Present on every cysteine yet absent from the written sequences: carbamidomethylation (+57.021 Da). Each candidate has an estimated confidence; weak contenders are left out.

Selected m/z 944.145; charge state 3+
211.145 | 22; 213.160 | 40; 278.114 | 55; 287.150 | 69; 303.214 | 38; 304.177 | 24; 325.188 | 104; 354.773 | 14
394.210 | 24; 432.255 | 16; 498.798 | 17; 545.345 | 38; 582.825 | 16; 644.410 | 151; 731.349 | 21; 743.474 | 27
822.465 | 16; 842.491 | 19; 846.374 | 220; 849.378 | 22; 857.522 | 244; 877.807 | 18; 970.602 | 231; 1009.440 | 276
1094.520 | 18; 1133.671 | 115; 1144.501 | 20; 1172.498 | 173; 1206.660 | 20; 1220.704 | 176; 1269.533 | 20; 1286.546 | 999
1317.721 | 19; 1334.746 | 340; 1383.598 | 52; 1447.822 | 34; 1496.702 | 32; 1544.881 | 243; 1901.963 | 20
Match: FRPNTDDYYNPLNSYLNVVLERK
Confidence in the match: 0.99
Alternative assignments: nothing close
Intensity explained: 94%
Bonds covered: 17 of 22
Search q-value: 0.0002
Organism: Nitrososphaera viennensis
Fragment assignments: {"y(2)": 303.214, "y(3)": 432.255, "y(4)": 545.345, "y(5)": 644.410, "y(6)": 743.474, "y(7)": 857.522, "y(8)": 970.602, "y(9)": 1133.671, "y(10)": 1220.704, "y(11)": 1334.746, "y(12)": 1447.822, "y(13)": 1544.881, "b(2)": 304.177, "b(6)": 731.349, "b(7)": 846.374, "b(8)": 1009.440, "b(9)": 1172.498, "b(10)": 1286.546, "b(11)": 1383.598, "b(14)++": 849.378, "y(11)-NH3": 1317.721, "b(2)-NH3": 287.150, "a(9)": 1144.501, "int. PL": 211.145, "int. VL": 213.160, "int. YN": 278.114, "int. NPL": 325.188}

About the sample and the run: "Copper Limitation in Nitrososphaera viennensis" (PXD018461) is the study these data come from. Organism(s): Nitrososphaera viennensis EN76. The sample: strain: EN76; material: cells; treatment: copper limitation (TETA chelator); time: 13 days; extract: TRIzol protein extract. Digested with trypsin. These spectra were measured on Q Exactive Plus. Peaks come from MaxQuant's processed lists, in which most multiply charged fragments are given as 1+.